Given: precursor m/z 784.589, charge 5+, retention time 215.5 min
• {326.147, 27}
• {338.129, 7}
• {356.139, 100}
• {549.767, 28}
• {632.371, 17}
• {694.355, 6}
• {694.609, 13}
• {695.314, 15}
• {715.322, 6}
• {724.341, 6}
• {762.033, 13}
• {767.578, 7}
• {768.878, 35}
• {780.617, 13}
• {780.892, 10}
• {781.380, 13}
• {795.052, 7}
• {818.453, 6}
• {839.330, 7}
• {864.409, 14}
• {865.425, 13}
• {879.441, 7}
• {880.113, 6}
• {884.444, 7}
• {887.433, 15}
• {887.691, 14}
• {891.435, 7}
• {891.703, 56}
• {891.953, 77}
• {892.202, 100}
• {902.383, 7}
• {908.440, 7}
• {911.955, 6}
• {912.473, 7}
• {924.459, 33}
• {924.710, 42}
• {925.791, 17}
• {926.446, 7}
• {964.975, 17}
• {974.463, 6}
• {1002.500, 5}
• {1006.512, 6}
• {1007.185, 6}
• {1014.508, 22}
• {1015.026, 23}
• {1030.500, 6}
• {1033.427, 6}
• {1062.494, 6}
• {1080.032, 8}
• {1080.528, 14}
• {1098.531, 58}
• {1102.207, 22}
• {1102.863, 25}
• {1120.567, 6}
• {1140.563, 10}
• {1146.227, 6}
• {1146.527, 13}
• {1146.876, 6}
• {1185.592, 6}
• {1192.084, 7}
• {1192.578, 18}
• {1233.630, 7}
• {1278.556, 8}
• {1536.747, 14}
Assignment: SHMPYTNAMIHEVQRFIDLVPNNLPHEVTC[Carbamidomethyl]DIK
ID confidence: 90%
Elemental formula: C172H268N48O51S3; Matched intensity: 36%; Protein: Cytochrome P450 2C54 (Cyp2c54, Q6XVG2); Residues whose order the peaks leave open: S1-M3, P4-A8, E12-D18, P21-N22, N23-L24, P25-H26, E27-K33
Fragment matches: {"b3": 356.139, "y9": 1098.531, "y13 2+": 768.878, "y9 2+": 549.767, "int. PNN": 326.147, "b20 2+ iso1": 1192.578, "y9-H2O": 1080.528, "y7": 864.409, "y13": 1536.747, "b10": 1146.527, "b19 3+": 762.033, "b22 3+": 865.425, "y22 3+": 879.441, "b3-H2O": 338.129, "b20 2+": 1192.084, "b20 3+": 795.052, "b8": 902.383, "y25 3+": 1006.512, "b18 3+": 724.341, "b9": 1033.427}

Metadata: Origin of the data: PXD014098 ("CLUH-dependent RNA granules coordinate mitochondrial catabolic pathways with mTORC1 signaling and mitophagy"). Origin (species): Mus musculus. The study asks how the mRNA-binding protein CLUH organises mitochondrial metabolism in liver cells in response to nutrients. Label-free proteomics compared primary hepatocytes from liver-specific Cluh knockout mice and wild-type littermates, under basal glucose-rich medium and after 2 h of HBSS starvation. Experimental condition: material: primary hepatocytes; genotype: liver-specific Cluh knockout. Digestion enzyme: trypsin. Instrument and fragmentation method: Q Exactive, HCD.